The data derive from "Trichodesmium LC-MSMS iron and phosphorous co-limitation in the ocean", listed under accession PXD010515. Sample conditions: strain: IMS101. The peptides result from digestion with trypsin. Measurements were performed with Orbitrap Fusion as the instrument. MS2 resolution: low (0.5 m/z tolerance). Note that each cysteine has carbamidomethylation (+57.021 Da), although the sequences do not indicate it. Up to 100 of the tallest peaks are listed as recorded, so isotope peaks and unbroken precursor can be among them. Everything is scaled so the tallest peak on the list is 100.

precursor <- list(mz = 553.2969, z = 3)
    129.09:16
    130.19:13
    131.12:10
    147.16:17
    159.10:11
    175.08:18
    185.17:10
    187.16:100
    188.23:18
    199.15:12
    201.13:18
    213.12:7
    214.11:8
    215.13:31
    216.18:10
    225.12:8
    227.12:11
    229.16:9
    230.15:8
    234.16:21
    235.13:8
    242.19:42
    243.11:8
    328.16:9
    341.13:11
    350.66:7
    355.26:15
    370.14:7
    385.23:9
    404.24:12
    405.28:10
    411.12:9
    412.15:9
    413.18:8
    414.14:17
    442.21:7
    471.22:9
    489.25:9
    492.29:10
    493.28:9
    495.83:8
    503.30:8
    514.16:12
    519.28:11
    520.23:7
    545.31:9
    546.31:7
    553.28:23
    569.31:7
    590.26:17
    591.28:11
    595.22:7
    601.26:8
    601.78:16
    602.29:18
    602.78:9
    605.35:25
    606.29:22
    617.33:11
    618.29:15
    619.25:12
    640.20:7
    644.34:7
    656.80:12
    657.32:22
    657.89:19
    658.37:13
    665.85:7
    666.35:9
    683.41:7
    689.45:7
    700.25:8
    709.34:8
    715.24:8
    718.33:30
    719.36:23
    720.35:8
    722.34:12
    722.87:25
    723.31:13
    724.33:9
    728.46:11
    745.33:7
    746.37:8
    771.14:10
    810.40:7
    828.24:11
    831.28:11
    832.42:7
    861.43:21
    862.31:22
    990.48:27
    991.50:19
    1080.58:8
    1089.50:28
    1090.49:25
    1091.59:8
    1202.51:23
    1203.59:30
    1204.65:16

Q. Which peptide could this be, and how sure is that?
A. TIIVDADVLQADAGTR (very high)

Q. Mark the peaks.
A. 187.16 a2, 215.13 b2, 718.33 y7, 175.08 y1, 414.14 b8(2+), 590.26 y6, 404.24 y4, 722.34 y14(2+), 728.46 b7, 831.28 y8, 519.28 y5, 328.16 b3, 665.85 y13(2+), 832.42 y8+i, 595.22 b6-H2O

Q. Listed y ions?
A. y1, y4, y5, y6, y7, y8, y13 and y14.

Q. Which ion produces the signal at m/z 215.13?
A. The ion at m/z 215.13 is b2, corresponding to the first 2 residues (TI), charge 1+.